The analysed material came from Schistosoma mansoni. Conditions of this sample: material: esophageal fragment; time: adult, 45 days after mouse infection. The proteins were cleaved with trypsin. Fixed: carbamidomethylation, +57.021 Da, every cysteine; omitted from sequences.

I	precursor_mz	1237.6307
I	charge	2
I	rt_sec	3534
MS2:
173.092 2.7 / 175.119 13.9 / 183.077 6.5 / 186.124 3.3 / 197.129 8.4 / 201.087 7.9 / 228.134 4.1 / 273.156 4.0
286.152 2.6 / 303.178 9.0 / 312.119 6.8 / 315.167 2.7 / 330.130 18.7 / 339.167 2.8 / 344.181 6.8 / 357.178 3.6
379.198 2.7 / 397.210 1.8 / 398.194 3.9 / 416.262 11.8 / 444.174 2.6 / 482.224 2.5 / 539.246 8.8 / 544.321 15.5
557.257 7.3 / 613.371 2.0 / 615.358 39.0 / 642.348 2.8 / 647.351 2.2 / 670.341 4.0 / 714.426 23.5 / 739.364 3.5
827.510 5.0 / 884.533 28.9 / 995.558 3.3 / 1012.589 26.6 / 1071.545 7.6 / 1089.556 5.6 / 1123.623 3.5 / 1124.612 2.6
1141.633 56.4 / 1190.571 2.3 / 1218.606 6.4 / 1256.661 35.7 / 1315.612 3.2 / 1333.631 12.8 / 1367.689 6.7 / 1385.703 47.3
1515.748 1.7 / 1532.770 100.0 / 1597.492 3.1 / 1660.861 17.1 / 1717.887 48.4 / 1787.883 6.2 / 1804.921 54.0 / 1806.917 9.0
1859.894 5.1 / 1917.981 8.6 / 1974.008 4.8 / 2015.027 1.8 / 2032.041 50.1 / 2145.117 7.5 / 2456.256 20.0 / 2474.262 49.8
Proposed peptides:
1) EAEIGGLSGKFEDEQGLVAQLQR	firm, 99%
PTMs: none
Theoretical neutral mass: 2473.2449 Da
Error: +0.8 ppm
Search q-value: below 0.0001
Precursor neutral mass: 2473.247 Da
Order not fixed by the main ion series: E1-A2
Annotation:
* 175.12 = y(1)
* 303.18 = y(2)
* 416.26 = y(3)
* 544.32 = y(4)
* 615.36 = y(5)
* 714.43 = y(6)
* 827.51 = y(7)
* 884.53 = y(8)
* 1012.59 = y(9)
* 1141.63 = y(10)
* 1256.66 = y(11)
* 1385.70 = y(12)
* 1532.77 = y(13)
* 1660.86 = y(14)
* 1717.89 = y(15)
* 1804.92 = y(16)
* 2032.04 = y(19)
* 2145.12 = y(20)
* 201.09 = b(2)
* 330.13 = b(3)
* 557.26 = b(6)
* 670.34 = b(7)
* 1089.56 = b(11)
* 1218.61 = b(12)
* 1333.63 = b(13)
* 1859.89 = b(18)
* 286.15 = y(2)-NH3
* 995.56 = y(9)-NH3
* 1123.62 = y(10)-H2O
* 1124.61 = y(10)-NH3
* 1367.69 = y(12)-H2O
* 1515.75 = y(13)-NH3
* 1787.88 = y(16)-NH3
* 2015.03 = y(19)-NH3
* 183.08 = b(2)-H2O
* 312.12 = b(3)-H2O
* 482.22 = b(5)-H2O
* 539.25 = b(6)-H2O
* 739.36 = b(8)-H2O
* 1071.55 = b(11)-H2O
* 1315.61 = b(13)-H2O
* 173.09 = a(2)
* 642.35 = a(7)
* 2474.26 = precursor
* 186.12 = GK internal
* 228.13 = IGG internal
* 273.16 = SGK internal
* 315.17 = GGLS internal
* 357.18 = EIGG internal